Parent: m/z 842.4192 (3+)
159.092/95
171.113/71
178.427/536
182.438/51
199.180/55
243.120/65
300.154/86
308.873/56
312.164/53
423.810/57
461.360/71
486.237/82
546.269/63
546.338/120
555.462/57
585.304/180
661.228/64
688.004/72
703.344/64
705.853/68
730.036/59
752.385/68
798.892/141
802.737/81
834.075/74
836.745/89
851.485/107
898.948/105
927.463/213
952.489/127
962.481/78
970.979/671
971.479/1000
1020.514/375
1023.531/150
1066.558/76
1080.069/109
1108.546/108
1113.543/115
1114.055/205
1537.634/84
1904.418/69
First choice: GLEWVSGISWNSGSIGYADSVKGR - very likely, 90%
Molecular formula: C112H169N31O36; Precursor error: +0.4 ppm; Share of listed intensity explained: 58%; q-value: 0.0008; Neutral mass: 2524.236 Da; Order taken from the database: G1-L2, I8-S9, N11-I15, G16-D19, S20-R24
Interpreted peaks:
mz,ion
546.338,y5
952.489,y9
705.853,y14 2+
798.892,y15 2+
898.948,y17 2+
927.463,y18 2+
970.979,y19 2+
1020.514,y20 2+
1113.543,y21 2+
171.113,b2
300.154,b3
486.237,b4
585.304,b5
836.745,p-NH3 3+
159.092,imm W
971.479,y19 2+ iso1

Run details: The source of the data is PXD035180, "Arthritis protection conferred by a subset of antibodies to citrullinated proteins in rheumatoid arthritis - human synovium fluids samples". Sample organism: Homo sapiens. Synovial fluid from rheumatoid arthritis patients was subjected to immunoprecipitation with monoclonal anti-citrullinated protein antibodies (E4, L2, and the non-citrulline-binding mutant E4m) to identify captured proteins. For digestion, trypsin was used. Note that the data were acquired on Orbitrap Fusion Lumos with HCD fragmentation.